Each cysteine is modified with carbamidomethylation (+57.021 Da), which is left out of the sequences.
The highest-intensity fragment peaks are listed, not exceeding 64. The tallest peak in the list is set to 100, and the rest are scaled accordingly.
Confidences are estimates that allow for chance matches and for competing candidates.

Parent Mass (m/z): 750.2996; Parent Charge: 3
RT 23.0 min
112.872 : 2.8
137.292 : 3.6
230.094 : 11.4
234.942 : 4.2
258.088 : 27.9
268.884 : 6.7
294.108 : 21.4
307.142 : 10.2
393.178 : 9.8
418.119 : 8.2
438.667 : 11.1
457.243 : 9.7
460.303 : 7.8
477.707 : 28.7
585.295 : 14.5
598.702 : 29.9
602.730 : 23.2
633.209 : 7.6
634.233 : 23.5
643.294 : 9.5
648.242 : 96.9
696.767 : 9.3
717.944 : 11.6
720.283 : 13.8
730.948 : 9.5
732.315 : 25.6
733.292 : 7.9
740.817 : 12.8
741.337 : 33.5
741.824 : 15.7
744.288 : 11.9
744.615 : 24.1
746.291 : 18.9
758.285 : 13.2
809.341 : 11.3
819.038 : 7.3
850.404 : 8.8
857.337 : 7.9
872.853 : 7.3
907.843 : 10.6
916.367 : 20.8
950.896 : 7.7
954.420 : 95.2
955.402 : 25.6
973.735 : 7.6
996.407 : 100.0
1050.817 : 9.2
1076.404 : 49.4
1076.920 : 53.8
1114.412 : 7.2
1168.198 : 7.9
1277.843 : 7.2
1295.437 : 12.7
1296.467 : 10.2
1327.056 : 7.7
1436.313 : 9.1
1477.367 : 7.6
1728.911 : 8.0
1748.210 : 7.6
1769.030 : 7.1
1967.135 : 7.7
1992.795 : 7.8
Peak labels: y2 (307.142) | y5 (758.285) | y7 (954.420) | y7++ (477.707) | y13++ (872.853) | y14++ (916.367) | y15++ (996.407) | y16++ (1076.404) | y16+++ (717.944) | b2 (258.088) | b3 (418.119) | b5 (633.209) | b7++ (438.667) | b9++ (598.702) | b10++ (648.242) | b11++ (696.767) | b12++ (746.291) | b14++ (907.843) | a2 (230.094) | p-H2O+++ (744.288) | p-NH3+++ (744.615)
Proposed sequence: PCCSQSRCCVPVCYQCK
Confidence in the match: 0.99
Mods: only the fixed ones; Molecular formula: C87H141N29O29S6; Cleavages seen: 12 of 16; Measured neutral mass: 2247.877 Da

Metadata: Conditions of this sample: run type: standard. Fragmentation was done with HCD. Material: synthetic peptides.